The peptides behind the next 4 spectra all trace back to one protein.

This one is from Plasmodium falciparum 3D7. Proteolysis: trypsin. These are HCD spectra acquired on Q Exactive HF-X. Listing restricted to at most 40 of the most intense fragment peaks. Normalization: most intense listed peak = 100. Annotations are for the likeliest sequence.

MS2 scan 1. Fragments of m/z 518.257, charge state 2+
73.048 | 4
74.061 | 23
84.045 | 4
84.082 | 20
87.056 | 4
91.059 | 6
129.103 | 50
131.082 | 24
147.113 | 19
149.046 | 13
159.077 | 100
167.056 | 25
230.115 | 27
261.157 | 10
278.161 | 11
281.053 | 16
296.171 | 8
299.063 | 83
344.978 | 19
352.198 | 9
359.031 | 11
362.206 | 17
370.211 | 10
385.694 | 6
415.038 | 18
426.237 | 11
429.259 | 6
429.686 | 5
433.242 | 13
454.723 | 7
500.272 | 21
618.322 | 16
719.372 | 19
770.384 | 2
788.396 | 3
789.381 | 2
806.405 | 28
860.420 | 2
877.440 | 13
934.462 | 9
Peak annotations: {"y1 +K": 147.11, "y2 +N": 261.16, "y3 +T": 362.21, "y4 +A": 433.24, "y6 +NA": 618.32, "y7 +T": 719.37, "y8 +S": 806.41, "y9 +A": 877.44, "y10 +G": 934.46, "b2 +TG": 159.08, "b3 +A": 230.12, "y1-H2O": 129.10, "y8-H2O": 788.40, "y8-NH3": 789.38, "y9-NH3": 860.42, "a1": 74.06, "a2": 131.08, "imm K-NH3": 84.08, "imm N": 87.06}
Assignment: TGASTNAATNK
Chance of being right: 99%

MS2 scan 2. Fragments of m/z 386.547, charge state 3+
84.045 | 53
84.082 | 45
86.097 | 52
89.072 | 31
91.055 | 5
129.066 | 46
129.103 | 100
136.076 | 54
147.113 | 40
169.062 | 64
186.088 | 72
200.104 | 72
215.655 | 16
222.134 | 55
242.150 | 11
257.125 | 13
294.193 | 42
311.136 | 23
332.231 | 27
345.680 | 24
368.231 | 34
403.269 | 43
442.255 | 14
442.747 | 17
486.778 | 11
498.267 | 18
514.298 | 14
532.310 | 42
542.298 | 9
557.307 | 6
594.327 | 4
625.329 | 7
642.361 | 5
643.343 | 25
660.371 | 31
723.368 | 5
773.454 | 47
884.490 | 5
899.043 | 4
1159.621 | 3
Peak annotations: {"y1 +K": 147.11, "y3 +GK": 332.23, "y4 +A": 403.27, "y5 +E": 532.31, "y6 +Q": 660.37, "y7 +L": 773.45, "y9++ +AQ": 486.78, "b2 +GQ": 186.09, "b3 +A": 257.13, "b5 +QL": 498.27, "y1-H2O": 129.10, "y5-H2O": 514.30, "y6-H2O": 642.36, "y6-NH3": 643.34, "y8-NH3": 884.49, "y8-H2O++": 442.26, "y8-NH3++": 442.75, "y10-NH3++": 542.30, "b2-NH3": 169.06, "AG internal": 129.07, "QA internal": 200.10, "QL internal": 242.15, "imm E-H2O": 84.05, "imm K-NH3": 84.08, "imm L/I": 86.10}
Assignment: GQAQLQEAGKK
Chance of being right: 99%

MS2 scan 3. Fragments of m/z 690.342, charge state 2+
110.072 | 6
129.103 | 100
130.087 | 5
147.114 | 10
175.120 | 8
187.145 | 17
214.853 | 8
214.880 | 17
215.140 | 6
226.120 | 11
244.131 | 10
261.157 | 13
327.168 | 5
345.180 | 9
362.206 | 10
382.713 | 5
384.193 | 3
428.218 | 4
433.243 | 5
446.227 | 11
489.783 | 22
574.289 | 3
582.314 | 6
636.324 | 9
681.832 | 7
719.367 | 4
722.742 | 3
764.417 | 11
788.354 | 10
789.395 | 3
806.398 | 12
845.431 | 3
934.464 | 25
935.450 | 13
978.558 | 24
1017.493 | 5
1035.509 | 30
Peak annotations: {"y1 +K": 147.11, "y2 +N": 261.16, "y3 +T": 362.21, "y4 +A": 433.24, "y7 +TNA": 719.37, "y8 +S": 806.40, "y10 +GA": 934.46, "y11 +T": 1035.51, "y12++ +K": 582.31, "b3 +TDK": 345.18, "b4 +T": 446.23, "b6 +GA": 574.29, "y1-H2O": 129.10, "y1-NH3": 130.09, "y2-NH3": 244.13, "y11-H2O": 1017.49, "b3-H2O": 327.17, "b4-H2O": 428.22, "prec-NH3++": 681.83}
Assignment: TDKTGASTNAATNK
Chance of being right: 99%

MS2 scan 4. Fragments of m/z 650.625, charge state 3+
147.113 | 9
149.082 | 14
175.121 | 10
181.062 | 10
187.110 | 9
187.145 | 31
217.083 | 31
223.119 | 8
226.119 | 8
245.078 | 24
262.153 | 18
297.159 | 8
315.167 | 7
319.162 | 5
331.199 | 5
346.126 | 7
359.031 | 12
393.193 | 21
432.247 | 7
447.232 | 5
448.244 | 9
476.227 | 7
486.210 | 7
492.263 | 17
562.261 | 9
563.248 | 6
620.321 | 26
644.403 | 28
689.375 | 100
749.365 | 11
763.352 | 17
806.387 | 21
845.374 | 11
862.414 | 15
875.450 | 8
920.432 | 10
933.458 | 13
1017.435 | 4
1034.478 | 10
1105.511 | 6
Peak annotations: {"y1 +R": 175.12, "y2 +S": 262.15, "y3 +M": 393.19, "y4 +V": 492.26, "y5 +Q": 620.32, "y6 +E": 749.37, "y7 +G": 806.39, "y8 +N": 920.43, "y9 +N": 1034.48, "y10 +A": 1105.51, "b2 +DE": 245.08, "b3 +T": 346.13, "b8": 845.37, "a2": 217.08, "ADK internal": 315.17}
Assignment: DETADKNAANNGEQVMSR
Chance of being right: 99%

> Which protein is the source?
Knob-associated histidine-rich protein (PF3D7_0202000, Q9TY99).

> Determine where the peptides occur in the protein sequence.
TDKTGASTNAATNK (518-531), TGASTNAATNK (521-531), DETADKNAANNGEQVMSR (618-635), GQAQLQEAGKK (636-646).

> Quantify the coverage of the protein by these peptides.
43 out of 654 residues (7%).